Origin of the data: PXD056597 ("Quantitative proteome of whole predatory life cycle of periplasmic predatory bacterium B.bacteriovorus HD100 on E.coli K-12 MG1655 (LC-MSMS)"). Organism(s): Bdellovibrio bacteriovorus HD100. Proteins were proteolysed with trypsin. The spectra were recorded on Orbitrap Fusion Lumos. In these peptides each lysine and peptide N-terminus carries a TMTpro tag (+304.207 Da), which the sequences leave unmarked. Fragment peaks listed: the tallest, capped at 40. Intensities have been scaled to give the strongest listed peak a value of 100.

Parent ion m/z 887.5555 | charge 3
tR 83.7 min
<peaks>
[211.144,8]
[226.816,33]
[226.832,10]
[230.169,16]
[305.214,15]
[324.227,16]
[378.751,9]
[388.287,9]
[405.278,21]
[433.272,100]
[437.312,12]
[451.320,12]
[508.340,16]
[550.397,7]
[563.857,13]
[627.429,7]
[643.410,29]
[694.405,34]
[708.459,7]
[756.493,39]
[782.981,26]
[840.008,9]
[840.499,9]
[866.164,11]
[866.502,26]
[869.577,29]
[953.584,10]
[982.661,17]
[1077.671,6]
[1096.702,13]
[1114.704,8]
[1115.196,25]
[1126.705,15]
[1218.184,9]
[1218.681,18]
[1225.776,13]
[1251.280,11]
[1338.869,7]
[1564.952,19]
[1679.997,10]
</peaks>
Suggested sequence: QPLILINPEIVKGEGK
Reliability: almost certain, 99%
Mods: only the fixed ones; Elemental formula: C104[13C]21H213N23[15N]6O32; Theoretical neutral mass: 2659.6458 Da; Mass error: -0.4 ppm; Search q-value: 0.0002; From protein: Peptide deformylase (def, Q6MJL6); Location: 86-101; Protein's organism: Bdellovibrio bacteriovorus; Observed mass: 2659.645 Da
What each peak is: b1 433.272, b4 756.493, y4 694.405, b5 869.577, b3 643.410, y9++ 782.981, a1 405.278, y9 1564.952, b6 982.661, y2 508.340, internal PLI 324.227, tag ion 305.214, y5 1126.705, y5++ 563.857, b7 1096.702, y6 1225.776, y1 451.320, internal PLIL 437.312, y10++ 840.008, y15++ 1114.704, internal PL 211.144, internal PLILI 550.397, y7 1338.869